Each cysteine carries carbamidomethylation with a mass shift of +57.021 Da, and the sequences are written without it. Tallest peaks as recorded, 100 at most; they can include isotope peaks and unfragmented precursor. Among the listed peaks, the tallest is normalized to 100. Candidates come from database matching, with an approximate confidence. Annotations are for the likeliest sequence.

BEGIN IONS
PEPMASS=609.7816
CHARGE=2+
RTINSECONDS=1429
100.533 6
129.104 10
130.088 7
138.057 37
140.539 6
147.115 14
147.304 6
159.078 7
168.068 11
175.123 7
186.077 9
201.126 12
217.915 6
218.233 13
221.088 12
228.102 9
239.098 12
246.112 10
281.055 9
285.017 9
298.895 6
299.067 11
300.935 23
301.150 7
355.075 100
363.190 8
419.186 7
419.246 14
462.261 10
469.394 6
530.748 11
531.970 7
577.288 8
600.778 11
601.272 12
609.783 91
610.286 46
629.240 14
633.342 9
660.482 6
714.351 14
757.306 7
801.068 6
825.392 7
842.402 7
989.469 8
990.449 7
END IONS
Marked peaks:
y1 147.115
y3 363.190
y4 462.261
y5 577.288
y6 714.351
y7 842.402
y9^2 530.748
b2 159.078
b3 246.112
b7 757.306
y1-H2O 129.104
y1-NH3 130.088
y7-NH3 825.392
b3-H2O 228.102
p-H2O^2 600.778
p-NH3^2 601.272
p^2 609.783
p^2 M+1 610.286
Shortlist:
1. TGSMQHDVSEK	very high, 99%
Formula: C48H79N15O20S
Calculated monoisotopic mass: 1217.5347 Da
Bond coverage: 8 of 10
Observed mass: 1217.549 Da
Termini: one end was not made by the enzyme
Order not shown by the fragments: T1-G2, S9-E10

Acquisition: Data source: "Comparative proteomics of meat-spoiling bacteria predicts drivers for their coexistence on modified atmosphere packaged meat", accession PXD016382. Conditions of this sample: material: bacterial cells; medium: meat simulation medium; time: exponential growth phase. Protease: trypsin. Instrument: Q Exactive HF-X, HCD.